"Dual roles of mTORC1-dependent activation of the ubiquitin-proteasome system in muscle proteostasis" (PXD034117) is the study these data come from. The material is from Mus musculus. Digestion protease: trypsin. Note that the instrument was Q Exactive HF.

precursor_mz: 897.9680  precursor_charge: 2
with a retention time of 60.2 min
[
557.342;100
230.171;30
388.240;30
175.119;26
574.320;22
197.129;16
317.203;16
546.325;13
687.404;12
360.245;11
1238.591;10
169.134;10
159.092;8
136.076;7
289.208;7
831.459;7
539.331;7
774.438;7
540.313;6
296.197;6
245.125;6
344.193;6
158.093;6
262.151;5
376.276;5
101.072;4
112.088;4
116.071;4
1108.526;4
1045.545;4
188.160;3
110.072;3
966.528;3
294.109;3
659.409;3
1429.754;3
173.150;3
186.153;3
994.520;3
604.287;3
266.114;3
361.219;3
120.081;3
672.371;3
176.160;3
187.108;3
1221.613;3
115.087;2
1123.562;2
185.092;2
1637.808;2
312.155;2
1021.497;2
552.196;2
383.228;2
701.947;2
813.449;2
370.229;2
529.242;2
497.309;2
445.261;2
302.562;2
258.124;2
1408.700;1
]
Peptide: [TMT6plex]-SAWLSGYEDPVVSR
Match confidence: 99%
Next best: none
Modifications: a TMT 6/10/11-plex tag on the N-terminus | Matched intensity: 87% | Cleavages seen: 12 of 13 | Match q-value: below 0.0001 | Protein match: Prolyl 4-hydroxylase subunit alpha-1 (P4ha1, Q60715) | Protein positions: 383-396 | Taxon: Mus musculus | Order taken from the database: P10-V11
Explained peaks:
[
557.342;100 [y5]
230.171;30 [tag ion]
388.240;30 [b2]
175.119;26 [y1]
574.320;22 [b3]
197.129;16 [int PV]
317.203;16 [b1]
546.325;13 [a3]
687.404;12 [b4]
360.245;11 [a2]
1238.591;10 [b9]
169.134;10 [int PV-CO]
159.092;8 [immonium W]
136.076;7 [immonium Y]
289.208;7 [a1]
831.459;7 [b6]
539.331;7 [y5-H2O]
774.438;7 [b5]
540.313;6 [y5-NH3]
296.197;6 [int PVV]
245.125;6 [y2-NH3]
344.193;6 [y3-NH3]
158.093;6 [y1-NH3]
262.151;5 [y2]
376.276;5 [?]
101.072;4 [?]
112.088;4 [immonium R-NH3]
116.071;4 [?]
1108.526;4 [y10]
1045.545;4 [?]
188.160;3 [?]
110.072;3 [?]
966.528;3 [a7]
294.109;3 [?]
659.409;3 [a4]
1429.754;3 [?]
173.150;3 [?]
186.153;3 [?]
994.520;3 [b7]
604.287;3 [?]
266.114;3 [?]
361.219;3 [y3]
120.081;3 [?]
672.371;3 [y6]
176.160;3 [?]
187.108;3 [int VS]
1221.613;3 [y11]
115.087;2 [?]
1123.562;2 [b8]
185.092;2 [?]
1637.808;2 [?]
312.155;2 [int DPV]
1021.497;2 [y9]
552.196;2 [?]
383.228;2 [int PVVS]
701.947;2 [?]
813.449;2 [b6-H2O]
370.229;2 [b2-H2O]
529.242;2 [?]
497.309;2 [?]
445.261;2 [?]
302.562;2 [?]
258.124;2 [int AW]
1408.700;1 [?]
]